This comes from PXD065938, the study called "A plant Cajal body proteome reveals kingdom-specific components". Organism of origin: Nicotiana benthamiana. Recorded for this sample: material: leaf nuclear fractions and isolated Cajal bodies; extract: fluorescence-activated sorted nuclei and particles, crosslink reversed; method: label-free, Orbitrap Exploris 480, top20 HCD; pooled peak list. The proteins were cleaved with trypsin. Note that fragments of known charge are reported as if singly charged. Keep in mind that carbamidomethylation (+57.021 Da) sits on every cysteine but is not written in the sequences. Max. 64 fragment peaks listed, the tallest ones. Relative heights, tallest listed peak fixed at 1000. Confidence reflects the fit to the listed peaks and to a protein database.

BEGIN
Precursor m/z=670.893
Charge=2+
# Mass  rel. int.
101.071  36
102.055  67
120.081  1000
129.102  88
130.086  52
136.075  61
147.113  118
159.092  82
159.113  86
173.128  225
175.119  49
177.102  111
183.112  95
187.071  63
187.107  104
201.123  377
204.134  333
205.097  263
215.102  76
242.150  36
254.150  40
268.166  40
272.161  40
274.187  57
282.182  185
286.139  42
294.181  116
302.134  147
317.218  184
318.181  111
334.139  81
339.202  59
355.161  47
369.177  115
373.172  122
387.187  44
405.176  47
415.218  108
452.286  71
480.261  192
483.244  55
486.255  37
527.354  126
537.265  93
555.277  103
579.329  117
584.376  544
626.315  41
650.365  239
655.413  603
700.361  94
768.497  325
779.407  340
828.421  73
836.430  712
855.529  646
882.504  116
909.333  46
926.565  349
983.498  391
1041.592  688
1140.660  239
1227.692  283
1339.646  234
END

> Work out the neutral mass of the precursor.
Mass (neutral) 1339.771 Da, computed as (m/z − 1.00728) × 2.

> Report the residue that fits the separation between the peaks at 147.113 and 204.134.
A gap of 57.021 fits glycine (G), residue mass 57.021.

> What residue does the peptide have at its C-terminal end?
Lysine, i.e. K.

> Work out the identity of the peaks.
147.113,y1+
204.134,y2+
317.218,y3+
527.354,y5+
584.376,y6+
655.413,y7+
768.497,y8+
855.529,y9+
926.565,y10+
1041.592,y11+
1140.660,y12+
1227.692,y13+
201.123,b2+
415.218,b4+
486.255,b5+
129.102,y1-H2O+
130.086,y1-NH3+
187.107,y2-NH3+
183.112,b2-H2O+
282.182,b3-H2O+
555.277,b6-H2O+
173.128,a2+
187.071,int(DA)
215.102,int(VD)
242.150,int(LAG)
254.150,int(ASL-H2O)
268.166,int(GPI)
272.161,int(ASL)
286.139,int(VDA)
302.134,int(SVD)
339.202,int(LAGP)
373.172,int(SVDA)
387.187,int(DASL)

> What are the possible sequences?
1. ISVDASLAGPIIGK, very high, 99%

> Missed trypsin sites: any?
No missed cleavages.

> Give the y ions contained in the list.
y1, y2, y3, y5, y6, y7, y8, y9, y10, y11, y12 and y13.